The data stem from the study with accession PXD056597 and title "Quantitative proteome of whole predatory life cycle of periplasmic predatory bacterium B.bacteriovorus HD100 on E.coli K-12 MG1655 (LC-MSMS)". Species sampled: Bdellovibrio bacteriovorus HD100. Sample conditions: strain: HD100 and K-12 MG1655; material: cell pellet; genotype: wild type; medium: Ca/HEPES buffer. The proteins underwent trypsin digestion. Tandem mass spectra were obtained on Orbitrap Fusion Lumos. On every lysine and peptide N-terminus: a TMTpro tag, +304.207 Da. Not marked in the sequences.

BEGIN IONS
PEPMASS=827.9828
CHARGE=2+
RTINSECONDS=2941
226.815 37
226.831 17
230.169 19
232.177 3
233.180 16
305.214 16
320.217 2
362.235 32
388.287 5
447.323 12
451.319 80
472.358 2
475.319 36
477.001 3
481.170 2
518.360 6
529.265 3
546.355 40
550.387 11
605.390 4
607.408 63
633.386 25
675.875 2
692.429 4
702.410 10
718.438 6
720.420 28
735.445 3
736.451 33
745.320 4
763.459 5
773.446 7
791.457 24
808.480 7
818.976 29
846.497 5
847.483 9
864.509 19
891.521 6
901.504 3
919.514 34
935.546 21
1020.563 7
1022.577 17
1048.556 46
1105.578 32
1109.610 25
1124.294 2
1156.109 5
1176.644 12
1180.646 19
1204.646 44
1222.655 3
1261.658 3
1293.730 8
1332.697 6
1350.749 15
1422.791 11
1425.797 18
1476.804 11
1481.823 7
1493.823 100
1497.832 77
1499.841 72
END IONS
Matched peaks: {"451.32": "y1", "550.39": "y2", "607.41": "y3", "736.45": "y4", "864.51": "y5", "935.55": "y6", "1022.58": "y7", "1109.61": "y8", "1180.65": "y9", "1293.73": "y10", "362.24": "b1", "475.32": "b2", "546.36": "b3", "633.39": "b4", "720.42": "b5", "791.46": "b6", "919.51": "b7", "1048.56": "b8", "1105.58": "b9", "1204.65": "b10", "718.44": "y4-H2O", "846.50": "y5-H2O", "847.48": "y5-NH3", "702.41": "b5-H2O", "773.45": "b6-H2O", "901.50": "b7-H2O", "447.32": "a2", "518.36": "a3", "605.39": "a4", "692.43": "a5", "763.46": "a6", "891.52": "a7", "1020.56": "a8", "1176.64": "a10", "818.98": "prec-H2O++", "305.21": "whole tag"}
Potential peptides:
- GLASSAQEGVK | very high, 99%
Modified residues: only the fixed ones | Formula: C59[13C]14H125N15[15N]4O23 | Error: -2.2 ppm | Cleavages seen: 10 of 10 | Neutral mass: 1653.951 Da | Stretches of unproven order: none